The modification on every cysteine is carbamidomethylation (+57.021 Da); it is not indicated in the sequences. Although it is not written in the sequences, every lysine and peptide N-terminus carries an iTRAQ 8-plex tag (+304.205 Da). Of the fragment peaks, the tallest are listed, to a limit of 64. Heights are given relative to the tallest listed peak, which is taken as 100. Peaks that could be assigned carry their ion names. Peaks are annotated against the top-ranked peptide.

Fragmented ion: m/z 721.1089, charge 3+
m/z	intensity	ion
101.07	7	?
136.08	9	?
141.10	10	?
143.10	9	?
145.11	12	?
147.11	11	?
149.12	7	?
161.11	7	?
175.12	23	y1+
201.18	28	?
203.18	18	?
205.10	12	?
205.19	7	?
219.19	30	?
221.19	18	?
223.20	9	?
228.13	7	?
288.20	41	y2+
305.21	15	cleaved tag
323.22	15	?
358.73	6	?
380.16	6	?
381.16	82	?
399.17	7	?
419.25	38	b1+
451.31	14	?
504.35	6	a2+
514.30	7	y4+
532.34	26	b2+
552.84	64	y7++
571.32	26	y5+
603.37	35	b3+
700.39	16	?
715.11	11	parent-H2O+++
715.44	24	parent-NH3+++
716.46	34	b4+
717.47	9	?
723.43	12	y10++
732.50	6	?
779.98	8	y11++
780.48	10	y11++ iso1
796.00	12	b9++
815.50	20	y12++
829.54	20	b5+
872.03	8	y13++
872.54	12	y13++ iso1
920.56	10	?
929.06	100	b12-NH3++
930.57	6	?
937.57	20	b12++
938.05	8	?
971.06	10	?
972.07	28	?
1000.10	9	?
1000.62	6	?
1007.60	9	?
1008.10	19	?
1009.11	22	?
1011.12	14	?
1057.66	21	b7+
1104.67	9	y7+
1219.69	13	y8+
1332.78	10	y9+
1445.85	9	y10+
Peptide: NIAILLDTKGPEIR
How sure: almost certain
Mods: only the fixed ones
Elemental formula: C83[13C]14H169N25[15N]2O27
Precursor mass error: -2.0 ppm
Explained intensity: 56%
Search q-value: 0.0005
Source protein: Pyruvate kinase (PK3, Q2TSW8)
Residues: 89-102
Protein's organism: Phaeodactylum tricornutum
Residues the ladder does not order: T8-K9, P11-E12

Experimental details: Origin (species): Phaeodactylum tricornutum. Conditions of this sample: material: cells. The digestion used trypsin. What were the spectra measured on? LTQ Orbitrap Velos.